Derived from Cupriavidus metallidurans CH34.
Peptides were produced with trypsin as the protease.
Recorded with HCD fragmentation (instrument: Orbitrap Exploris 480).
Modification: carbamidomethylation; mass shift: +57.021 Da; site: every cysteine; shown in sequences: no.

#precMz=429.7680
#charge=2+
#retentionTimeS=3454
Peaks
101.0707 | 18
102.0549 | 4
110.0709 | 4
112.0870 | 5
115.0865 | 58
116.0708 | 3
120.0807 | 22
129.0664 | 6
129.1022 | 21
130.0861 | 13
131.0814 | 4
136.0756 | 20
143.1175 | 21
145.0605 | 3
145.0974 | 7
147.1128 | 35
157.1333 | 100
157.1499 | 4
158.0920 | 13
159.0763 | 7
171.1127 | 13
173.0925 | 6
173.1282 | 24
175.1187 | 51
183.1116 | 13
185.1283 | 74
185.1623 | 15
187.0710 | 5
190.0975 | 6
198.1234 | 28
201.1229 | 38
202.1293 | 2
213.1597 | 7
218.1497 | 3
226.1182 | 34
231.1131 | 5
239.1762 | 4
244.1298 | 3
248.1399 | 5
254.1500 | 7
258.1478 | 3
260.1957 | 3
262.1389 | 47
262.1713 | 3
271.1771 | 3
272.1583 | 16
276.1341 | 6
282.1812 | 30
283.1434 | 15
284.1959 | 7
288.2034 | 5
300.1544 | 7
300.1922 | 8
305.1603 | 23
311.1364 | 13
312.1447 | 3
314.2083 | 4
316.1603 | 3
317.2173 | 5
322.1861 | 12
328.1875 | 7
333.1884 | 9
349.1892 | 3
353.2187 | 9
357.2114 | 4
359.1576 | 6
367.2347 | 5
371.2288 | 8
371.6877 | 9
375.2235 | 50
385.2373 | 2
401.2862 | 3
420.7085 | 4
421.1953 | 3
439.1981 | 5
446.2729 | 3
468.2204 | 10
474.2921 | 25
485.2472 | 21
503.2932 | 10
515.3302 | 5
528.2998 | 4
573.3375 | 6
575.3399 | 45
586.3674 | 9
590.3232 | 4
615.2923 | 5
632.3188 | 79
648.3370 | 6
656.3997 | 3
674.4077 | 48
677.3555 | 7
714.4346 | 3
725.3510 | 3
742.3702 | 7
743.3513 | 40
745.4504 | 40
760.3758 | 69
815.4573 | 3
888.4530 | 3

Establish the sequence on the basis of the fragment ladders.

The precursor ion (m/z 429.7680, charge 2+) has a neutral mass of 857.521 Da.

y ladder, starting at 19.018 for water plus a proton, read from the C-terminus:
y1 147.1128: +128.0950 = K
y2 262.1389: +115.0261 = D
y3 375.2235: +113.0846 = L/I
y4 474.2921: +99.0686 = V
y5 575.3399: +101.0478 = T
y6 674.4077: +99.0678 = V
y7 745.4504: +71.0427 = A
MH+ exceeds the last y ion by 113.08, corresponding to L/I

b ions read from the N-terminal end; the starting point is a proton (1.007):
b2 185.1283: +184.1210 = a gap that could be A + L/I
b3 284.1959: +99.0676 = V

Peptide: LAVTVLDK | calculated mass: 857.522 Da. The mass differences alone cannot distinguish L from I.

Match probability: 0.99
What each peak is: y(1)+ at 147.1128, y(2)+ at 262.1389, y(3)+ at 375.2235, y(4)+ at 474.2921, y(5)+ at 575.3399, y(6)+ at 674.4077, y(7)+ at 745.4504, b(2)+ at 185.1283, b(3)+ at 284.1959, y(1)-H2O+ at 129.1022, y(1)-NH3+ at 130.0861, y(2)-H2O+ at 244.1298, y(3)-H2O+ at 357.2114, y(6)-H2O+ at 656.3997, b(4)-H2O+ at 367.2347, a(2)+ at 157.1333, int(AVT-H2O) at 254.1500, int(AVT) at 272.1583, int(VTV-H2O) at 282.1812, int(VTV) at 300.1922, int(TVL) at 314.2083, int(VLD) at 328.1875, int(AVTV) at 371.2288